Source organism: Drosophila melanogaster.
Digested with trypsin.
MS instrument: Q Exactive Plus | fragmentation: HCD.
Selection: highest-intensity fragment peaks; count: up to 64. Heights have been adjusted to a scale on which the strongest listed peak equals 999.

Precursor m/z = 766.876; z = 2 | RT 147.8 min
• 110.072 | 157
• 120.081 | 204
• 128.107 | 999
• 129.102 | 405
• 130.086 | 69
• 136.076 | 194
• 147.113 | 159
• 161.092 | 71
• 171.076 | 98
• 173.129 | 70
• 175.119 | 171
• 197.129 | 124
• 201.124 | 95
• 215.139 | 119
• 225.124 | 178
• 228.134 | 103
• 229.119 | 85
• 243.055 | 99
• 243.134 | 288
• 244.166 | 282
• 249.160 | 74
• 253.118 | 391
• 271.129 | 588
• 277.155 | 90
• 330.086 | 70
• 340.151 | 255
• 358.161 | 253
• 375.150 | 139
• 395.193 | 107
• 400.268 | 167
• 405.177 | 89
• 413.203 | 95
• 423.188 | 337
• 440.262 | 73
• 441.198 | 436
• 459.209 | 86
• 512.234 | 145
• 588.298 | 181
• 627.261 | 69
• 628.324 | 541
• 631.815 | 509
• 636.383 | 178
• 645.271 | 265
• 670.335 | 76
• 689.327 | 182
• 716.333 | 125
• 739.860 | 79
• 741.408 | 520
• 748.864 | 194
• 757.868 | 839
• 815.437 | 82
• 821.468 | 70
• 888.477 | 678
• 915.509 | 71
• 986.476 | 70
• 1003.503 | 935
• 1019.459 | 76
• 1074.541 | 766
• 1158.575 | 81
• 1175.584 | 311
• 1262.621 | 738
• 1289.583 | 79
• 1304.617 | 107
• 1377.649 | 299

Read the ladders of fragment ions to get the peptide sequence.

The precursor at m/z 766.876, charge 2+, has a neutral mass of 1531.737 Da.

y series, reading in from the C-terminus, initial value water plus a proton (19.018):
y1 147.113: +128.095 = K
y2 244.166: +97.053 = P
y3 400.268: +156.102 = R
y4 628.324: +228.056 = C(+125.05)
y5 741.408: +113.084 = L/I
y6 888.477: +147.069 = F
y7 1003.503: +115.026 = D
y8 1074.541: +71.038 = A
y9 1175.584: +101.043 = T
y10 1262.621: +87.037 = S
y11 1377.649: +115.028 = D
Delta (MH+ - last y): 155.10 = L/I with the terminal +42.01

b series read N-terminus first; origin at a proton (1.007):
b? 271.129: +270.122 = an unread stretch
b? 358.161: +87.032 = S
b? 459.209: +101.048 = T
b? 645.271: +186.062 = a gap (could be W, or A + D, or E + G, in either order)
b? 1289.583: +644.312 = an unread stretch
Subtracting water and the last b ion from MH+: 225.15 = a gap (could be K + P, in either order)

Matched to (ac)-LDSTADFIC(nem)RPK, 1531.734 Da calc. Note that the steps do not separate L from I.

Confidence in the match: highly likely, 90%
Fragment matches:
147.113 → y1
244.166 → y2
400.268 → y3
628.324 → y4
741.408 → y5
888.477 → y6
1003.503 → y7
1074.541 → y8
1175.584 → y9
588.298 → y9++
1262.621 → y10
631.815 → y10++
1377.649 → y11
689.327 → y11++
271.129 → b2
358.161 → b3
459.209 → b4
645.271 → b6
1289.583 → b10
129.102 → y1-H2O
130.086 → y1-NH3
986.476 → y7-NH3
253.118 → b2-H2O
340.151 → b3-H2O
441.198 → b4-H2O
512.234 → b5-H2O
627.261 → b6-H2O
128.107 → a1
243.134 → a2
757.868 → parent-H2O++
375.150 → int DSTA
120.081 → imm F